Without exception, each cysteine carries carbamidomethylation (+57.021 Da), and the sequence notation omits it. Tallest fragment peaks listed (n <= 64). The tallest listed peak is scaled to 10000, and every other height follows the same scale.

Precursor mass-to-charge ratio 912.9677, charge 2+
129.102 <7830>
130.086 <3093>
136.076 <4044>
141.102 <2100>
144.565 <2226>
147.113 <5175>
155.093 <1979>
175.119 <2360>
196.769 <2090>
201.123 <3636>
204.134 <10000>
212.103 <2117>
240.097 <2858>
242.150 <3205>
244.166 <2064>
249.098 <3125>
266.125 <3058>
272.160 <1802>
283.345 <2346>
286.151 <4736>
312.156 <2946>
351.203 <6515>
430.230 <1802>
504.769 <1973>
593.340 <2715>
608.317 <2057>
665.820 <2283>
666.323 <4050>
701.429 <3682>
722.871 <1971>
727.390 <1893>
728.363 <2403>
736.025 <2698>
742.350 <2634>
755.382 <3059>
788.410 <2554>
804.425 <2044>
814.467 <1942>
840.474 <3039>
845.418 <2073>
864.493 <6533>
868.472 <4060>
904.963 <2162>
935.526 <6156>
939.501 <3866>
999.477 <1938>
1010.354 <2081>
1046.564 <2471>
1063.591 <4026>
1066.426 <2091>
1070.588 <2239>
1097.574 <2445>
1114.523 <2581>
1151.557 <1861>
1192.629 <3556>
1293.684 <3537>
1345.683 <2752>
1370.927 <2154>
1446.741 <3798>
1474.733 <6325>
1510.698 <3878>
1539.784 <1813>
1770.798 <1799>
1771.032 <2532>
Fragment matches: 147.113: y1, 204.134: y2, 351.203: y3, 728.363: y6, 1539.784: y14, 286.151: b2, 608.317: b5, 755.382: b6, 868.472: b7, 939.501: b8, 1097.574: b10, 1345.683: b12, 1474.733: b13, 129.102: y1-H2O, 130.086: y1-NH3, 504.769: b9-H2O++, 727.390: a6, 840.474: a7, 1446.741: a13, 272.160: int. IAS
Interpretation: REPPQFIASAFTEFGK
Confidence: 0.99
Other candidates: n/a
Error: +0.1 ppm
Intensity explained: 39%
Cleavages seen: 10 of 15
Protein match: Allantoate amidinohydrolase (allc, A0A8C4F4K5)
Neutral mass: 1823.921 Da

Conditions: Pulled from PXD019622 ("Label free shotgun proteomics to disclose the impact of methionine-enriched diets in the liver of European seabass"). Sample: Dicentrarchus labrax. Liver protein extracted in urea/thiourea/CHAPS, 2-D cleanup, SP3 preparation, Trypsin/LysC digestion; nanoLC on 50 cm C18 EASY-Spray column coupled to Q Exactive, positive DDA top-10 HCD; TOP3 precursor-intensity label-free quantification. The sample: material: liver; time: 85 days of feeding. For digestion, trypsin was used. Spectrometer: Q Exactive.